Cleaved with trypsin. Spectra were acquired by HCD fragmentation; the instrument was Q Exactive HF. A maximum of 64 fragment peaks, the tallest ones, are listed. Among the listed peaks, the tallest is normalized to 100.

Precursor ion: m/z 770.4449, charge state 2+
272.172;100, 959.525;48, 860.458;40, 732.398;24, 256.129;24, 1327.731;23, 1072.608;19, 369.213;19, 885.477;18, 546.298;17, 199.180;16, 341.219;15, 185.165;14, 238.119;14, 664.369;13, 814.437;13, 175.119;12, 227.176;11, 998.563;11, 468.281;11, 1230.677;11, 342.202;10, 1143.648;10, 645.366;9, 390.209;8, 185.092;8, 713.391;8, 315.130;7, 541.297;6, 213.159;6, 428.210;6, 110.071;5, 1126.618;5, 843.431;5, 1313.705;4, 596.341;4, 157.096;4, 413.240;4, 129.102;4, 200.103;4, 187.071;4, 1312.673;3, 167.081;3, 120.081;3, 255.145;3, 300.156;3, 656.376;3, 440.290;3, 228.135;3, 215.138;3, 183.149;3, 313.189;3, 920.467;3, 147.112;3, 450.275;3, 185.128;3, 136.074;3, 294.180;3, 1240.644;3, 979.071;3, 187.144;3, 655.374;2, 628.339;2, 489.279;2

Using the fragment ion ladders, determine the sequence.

The precursor ion at m/z 770.4449 carries charge 2+, so its neutral mass is 1538.875 Da.

y ladder (C-terminus first), start = water + proton (19.018):
y1 175.119: +156.101 = R
y(n) 390.209: +215.090 = a gap that could be N + T, or Q + S
y(n) 489.279: +99.070 = V
y(n) 546.298: +57.019 = G
y(n) 645.366: +99.068 = V
y(n) 732.398: +87.032 = S
y(n) 860.458: +128.060 = Q
y(n) 959.525: +99.067 = V
y(n) 1072.608: +113.083 = L/I
y(n) 1143.648: +71.040 = A
y(n) 1230.677: +87.029 = S
y(n) 1327.731: +97.054 = P
What is left from the last y ion to MH+: 212.15 = a gap that could be L/I + V

b series from the N-terminal end, starting value H+ (1.007):
b2 213.159: +212.152 = a gap that could be L/I + V
b(n) 468.281: +255.122 = an unassigned stretch

These singly charged ions give only part of the sequence: [212.152 Da]PSALVQSVGV[215.090 Da]R. Each L may be isoleucine.

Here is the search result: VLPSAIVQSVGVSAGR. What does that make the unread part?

- VL: calculated 212.152, observed 212.152
- SAG: calculated 215.091, observed 215.090
Peptide mass: 1538.878 Da (calculated).

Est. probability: 99%
What each peak is:
mz,ion
175.119,y1+
390.209,y4+
489.279,y5+
546.298,y6+
645.366,y7+
732.398,y8+
860.458,y9+
959.525,y10+
1072.608,y11+
1143.648,y12+
1230.677,y13+
1327.731,y14+
664.369,y14++
213.159,b2+
468.281,b5+
628.339,y7-NH3+
843.431,y9-NH3+
1126.618,y12-NH3+
450.275,b5-H2O+
185.165,a2+
129.102,int VG-CO
157.096,int VG
167.081,int PS-H2O
185.092,int PS
185.128,int AI
228.135,int VQ
238.119,int PSA-H2O
256.129,int PSA
341.219,int IVQ
369.213,int LPSA
596.341,int PSAIVQ